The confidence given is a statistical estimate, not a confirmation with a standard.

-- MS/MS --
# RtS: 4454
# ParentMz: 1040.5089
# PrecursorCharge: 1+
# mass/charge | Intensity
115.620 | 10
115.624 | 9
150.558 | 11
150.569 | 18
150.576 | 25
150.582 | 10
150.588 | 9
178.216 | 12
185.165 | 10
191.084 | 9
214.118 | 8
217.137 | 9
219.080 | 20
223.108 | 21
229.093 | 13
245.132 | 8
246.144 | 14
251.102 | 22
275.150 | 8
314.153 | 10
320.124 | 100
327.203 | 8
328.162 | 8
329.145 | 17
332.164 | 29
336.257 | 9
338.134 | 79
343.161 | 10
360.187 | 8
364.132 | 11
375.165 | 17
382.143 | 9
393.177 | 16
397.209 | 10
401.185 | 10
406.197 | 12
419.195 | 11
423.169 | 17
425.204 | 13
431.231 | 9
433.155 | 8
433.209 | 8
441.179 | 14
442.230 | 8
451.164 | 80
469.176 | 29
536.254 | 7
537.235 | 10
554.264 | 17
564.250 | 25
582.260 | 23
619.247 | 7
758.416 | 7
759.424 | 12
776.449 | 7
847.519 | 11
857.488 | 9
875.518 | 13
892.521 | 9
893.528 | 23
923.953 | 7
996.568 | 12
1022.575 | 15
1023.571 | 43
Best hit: SYSMIVNNL
Certainty: very strong
Modified residues: none
Protein: Calcyclin-binding protein (CACYBP, Q9HB71)
Position in protein: 124-132
Taxon: Homo sapiens
Neutral mass: 1039.502 Da
Order taken from the database: S1-Y2, N8-L9
Matched peaks: 246.144 y2, 360.187 y3, 251.102 b2, 338.134 b3, 469.176 b4, 582.260 b5, 442.230 y4-NH3, 451.164 b4-H2O, 564.250 b5-H2O, 223.108 a2, 441.179 a4, 554.264 a5, 314.153 SMI-H2O internal, 327.203 IVN internal, 328.162 VNN internal, 332.164 SMI internal, 364.132 YSM-H2O internal, 382.143 YSM internal, 431.231 SMIV internal

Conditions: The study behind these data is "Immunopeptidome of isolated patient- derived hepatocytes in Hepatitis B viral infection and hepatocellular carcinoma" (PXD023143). Species sampled: Homo sapiens. Experimental condition: extract: HLA-I bound peptides (immunoprecipitation). The samples were not digested with a protease. Acquisition details: instrument Orbitrap Fusion Lumos, fragmentation HCD.